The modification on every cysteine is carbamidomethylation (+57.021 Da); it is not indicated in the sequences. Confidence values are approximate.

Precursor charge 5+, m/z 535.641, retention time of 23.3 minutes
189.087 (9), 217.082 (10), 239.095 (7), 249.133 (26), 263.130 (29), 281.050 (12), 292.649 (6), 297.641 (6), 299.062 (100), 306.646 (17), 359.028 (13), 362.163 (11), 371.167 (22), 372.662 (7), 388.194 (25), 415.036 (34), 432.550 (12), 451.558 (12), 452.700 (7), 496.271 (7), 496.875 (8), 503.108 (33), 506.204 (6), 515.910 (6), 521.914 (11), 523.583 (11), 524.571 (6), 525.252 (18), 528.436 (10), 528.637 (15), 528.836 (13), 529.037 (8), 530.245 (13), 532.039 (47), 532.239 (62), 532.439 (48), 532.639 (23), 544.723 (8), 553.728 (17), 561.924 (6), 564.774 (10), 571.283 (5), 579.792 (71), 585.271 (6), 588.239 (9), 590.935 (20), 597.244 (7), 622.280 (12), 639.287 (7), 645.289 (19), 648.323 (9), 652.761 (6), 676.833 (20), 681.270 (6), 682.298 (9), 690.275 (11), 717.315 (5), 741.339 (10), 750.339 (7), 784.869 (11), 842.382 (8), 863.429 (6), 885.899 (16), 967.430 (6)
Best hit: RSSGHSEYSDSEGHSGFSQRPHSR, probability 99%
Monoisotopic mass: 2673.1665 Da
Intensity explained: 62%
Protein match: Filaggrin-2 (FLG2, Q5D862)
Protein's organism: Homo sapiens
Precursor neutral mass: 2673.169 Da
Stretches of unproven order: R1-G4, S15-R24
Annotation:
- y(10)++, 579.792
- y(11)++ +H, 648.323
- y(11)+++, 432.550
- y(12)++ +G, 676.833
- y(12)+++, 451.558
- y(14)++ +SE, 784.869
- y(14)+++, 523.583
- y(15)++ +D, 842.382
- y(15)+++, 561.924
- y(16)++ +S, 885.899
- y(16)+++, 590.935
- y(17)++ +Y, 967.430
- y(17)+++, 645.289
- y(19)+++ +SE, 717.315
- b(4), 388.194
- b(5) +H, 525.252
- b(5)++, 263.130
- b(6)++ +S, 306.646
- b(7)++ +E, 371.167
- b(8)++ +Y, 452.700
- b(10)++ +SD, 553.728
- b(11)++ +S, 597.244
- b(13)++ +EG, 690.275
- b(14)+++ +H, 506.204
- y(10)-NH3++, 571.283
- b(6)-H2O++, 297.641
- b(7)-H2O++, 362.163
- b(10)-H2O++, 544.723
- b(11)-H2O++, 588.239
- b(12)-H2O++, 652.761
- b(13)-H2O++, 681.270
- prec-H2O^5, 532.039
- prec-NH3^5, 532.239
- int SE-CO, 189.087
- int SE, 217.082
- prec-NH3^5 iso1, 532.439
- prec-NH3^5 iso2, 532.639

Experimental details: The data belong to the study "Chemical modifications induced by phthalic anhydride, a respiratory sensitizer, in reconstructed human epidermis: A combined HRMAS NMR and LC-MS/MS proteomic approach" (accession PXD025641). The sample was prepared from Homo sapiens. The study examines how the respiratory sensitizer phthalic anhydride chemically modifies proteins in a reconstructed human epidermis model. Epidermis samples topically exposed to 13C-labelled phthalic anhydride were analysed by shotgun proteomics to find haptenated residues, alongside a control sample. Experimental condition: material: reconstructed human epidermis. Cleaved with trypsin. For these measurements the instrument was Q Exactive HF.